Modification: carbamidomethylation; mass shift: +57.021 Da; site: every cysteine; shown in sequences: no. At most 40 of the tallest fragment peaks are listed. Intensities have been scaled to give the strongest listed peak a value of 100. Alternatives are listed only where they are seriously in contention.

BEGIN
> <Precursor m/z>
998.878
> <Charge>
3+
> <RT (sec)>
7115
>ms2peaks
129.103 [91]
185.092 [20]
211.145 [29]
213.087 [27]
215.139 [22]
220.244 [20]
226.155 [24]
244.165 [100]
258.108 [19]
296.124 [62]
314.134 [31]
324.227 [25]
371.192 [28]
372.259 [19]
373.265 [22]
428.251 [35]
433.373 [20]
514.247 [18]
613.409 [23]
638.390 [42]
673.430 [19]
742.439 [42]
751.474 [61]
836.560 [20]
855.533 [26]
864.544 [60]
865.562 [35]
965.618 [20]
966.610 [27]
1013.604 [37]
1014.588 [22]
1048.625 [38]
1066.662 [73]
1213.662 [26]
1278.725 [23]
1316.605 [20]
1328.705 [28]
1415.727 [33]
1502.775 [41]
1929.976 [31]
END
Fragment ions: 244.165 y2, 372.259 y3, 613.409 y5, 742.439 y6, 855.533 y7, 1013.604 y9, 1213.662 y11, 1328.705 y12, 1415.727 y13, 1502.775 y14, 428.251 b4, 638.390 b6, 751.474 b7, 864.544 b8, 965.618 b9, 1066.662 b10, 1278.725 b12, 129.103 y1-H2O, 226.155 y2-H2O, 1048.625 b10-H2O, 836.560 a8, 185.092 internal PD-CO, 211.145 internal PI, 213.087 internal PD, 215.139 internal LT, 258.108 internal EQ, 296.124 internal TPD-H2O, 314.134 internal TPD, 324.227 internal PIL, 371.192 internal IEQ
Candidate: KLDAPILLTTPDTLSSDAESAIEQLKPK
Probability: 99%
Elemental formula: C132H224N32O46 | Theoretical neutral mass: 2993.6172 Da | Matched intensity: 83% | Bonds covered: 17 of 27 | Neutral mass: 2993.612 Da | Order not fixed by the main ion series: K1-A4, P5-I6, P11-D12, T13-L14, A18-E19, S20-A21, Q24-L25, P27-K28

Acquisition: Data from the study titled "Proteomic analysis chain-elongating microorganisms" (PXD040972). The sample: organism: Clostridium kluyveri-dominated enrichment culture; material: cell pellet; medium: mineral medium. Digest: trypsin. Peptides were fragmented with HCD and the spectra were recorded on Q Exactive.